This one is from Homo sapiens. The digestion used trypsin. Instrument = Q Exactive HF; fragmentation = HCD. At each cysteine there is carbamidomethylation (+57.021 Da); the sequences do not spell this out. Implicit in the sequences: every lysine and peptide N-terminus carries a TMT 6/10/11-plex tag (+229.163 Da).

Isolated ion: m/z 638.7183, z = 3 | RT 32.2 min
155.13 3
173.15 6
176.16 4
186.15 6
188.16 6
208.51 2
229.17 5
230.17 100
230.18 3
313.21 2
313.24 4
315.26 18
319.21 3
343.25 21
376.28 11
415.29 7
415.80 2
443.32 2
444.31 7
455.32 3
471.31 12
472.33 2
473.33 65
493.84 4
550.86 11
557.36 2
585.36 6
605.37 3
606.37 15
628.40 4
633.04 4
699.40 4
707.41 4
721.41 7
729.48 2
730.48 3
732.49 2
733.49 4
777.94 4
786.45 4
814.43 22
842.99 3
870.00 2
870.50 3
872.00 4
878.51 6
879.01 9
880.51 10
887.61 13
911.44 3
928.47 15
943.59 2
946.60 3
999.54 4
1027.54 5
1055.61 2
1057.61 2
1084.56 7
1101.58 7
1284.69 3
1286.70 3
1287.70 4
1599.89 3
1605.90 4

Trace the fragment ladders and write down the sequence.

The uncharged mass of the precursor at m/z 638.7183 (3+) is 1913.133 Da.

y series, reading in from the C-terminus, initial value water plus a proton (19.018):
y1 376.28: +357.26 = K(+229.16)
y2 473.33: +97.05 = P
y4 887.61: +414.28 = maybe G + K(+229.16); order not shown
Taking the last y ion from MH+ leaves 1026.53 = a stretch of undetermined residues

Beginning at a proton (1.007), read the b ions from the N-terminus:
b1 343.25: +342.24 = L/I with the terminal +229.16
b2 471.31: +128.06 = Q
b3 585.36: +114.05 = N
b4 699.40: +114.04 = N
b5 814.43: +115.03 = D
b6 928.47: +114.04 = N
b7 1027.54: +99.07 = V
b8 1084.56: +57.02 = G
What is left from the last b ion to MH+ less water: 811.57 = a stretch of undetermined residues

Across the two ladders, b 1084.56 to the complement of y 473.33: 357.26 = K(+229.16)

IQNNDNVGKPK is the matched peptide, and its calculated mass is 1913.130 Da. Note that the steps do not separate L from I.

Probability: 99%
Peak labels:
376.28,y1 +K
473.33,y2 +P
415.80,y3 2+ +K
887.61,y4 +G
444.31,y4 2+
493.84,y5 2+ +V
550.86,y6 2+ +N
786.45,y10 2+
343.25,b1 +I
471.31,b2 +Q
585.36,b3 +N
699.40,b4 +N
814.43,b5 +D
928.47,b6 +N
1027.54,b7 +V
1084.56,b8 +G
721.41,b9 2+ +K
455.32,y2-H2O
777.94,y10-NH3 2+
911.44,b6-NH3
315.26,a1
443.32,a2
557.36,a3
999.54,a7
633.04,parent-NH3 3+
415.29,int(GK)
628.40,int(NVGK)
230.17,tag ion